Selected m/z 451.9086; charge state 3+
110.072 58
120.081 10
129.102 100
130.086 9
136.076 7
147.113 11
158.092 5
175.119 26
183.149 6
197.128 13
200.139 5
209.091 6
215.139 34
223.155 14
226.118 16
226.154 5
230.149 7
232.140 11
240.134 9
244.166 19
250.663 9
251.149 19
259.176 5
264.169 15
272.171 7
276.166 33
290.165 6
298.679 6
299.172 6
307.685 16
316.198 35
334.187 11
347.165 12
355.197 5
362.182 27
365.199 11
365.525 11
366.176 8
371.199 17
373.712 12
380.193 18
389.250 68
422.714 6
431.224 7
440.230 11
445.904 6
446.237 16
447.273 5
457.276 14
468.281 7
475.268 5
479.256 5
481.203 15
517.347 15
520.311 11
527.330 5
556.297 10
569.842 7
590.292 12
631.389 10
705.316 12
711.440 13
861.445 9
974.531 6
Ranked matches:
1) ELHLDN(deam)NKLTR, near certain
Mods: deamidation on N6
Matched intensity: 60%
Taxon: Homo sapiens
Assignments: y3 (389.250); H immonium (110.072); y5++ (316.198); a2 (215.139); y2 (276.166); b3-H2O (362.182); y1 (175.119); int. LH (251.149); b3 (380.193); y9+++ (371.199); y5-NH3++ (307.685); parent-NH3+++ (446.237); int. HLDN(deam) (481.203); y4 (517.347); int. NKLT (457.276); int. LH-CO (223.155); y6++ (373.712); b5-H2O (590.292); b6-H2O (705.316); y6-NH3++ (365.199); y9++ (556.297); y5 (631.389); y7 (861.445); y4-NH3++ (250.663); int. HLD (366.176); y7++ (431.224); y7-NH3++ (422.714); parent-H2O+++ (445.904); y8 (974.531); b4-H2O (475.268); y8-NH3++ (479.256); y4++ (259.176); y1-NH3 (158.092)

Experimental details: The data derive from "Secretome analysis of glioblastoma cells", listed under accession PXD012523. The sample derives from Homo sapiens. Sample details: strain: LN308 glioblastoma cell line; material: conditioned medium (secretome); medium: serum-free DMEM; extract: ethanol-precipitated proteins, tryptic digest. Cleavage enzyme: trypsin. The mass spectrometer used was Q Exactive, with HCD as the fragmentation method.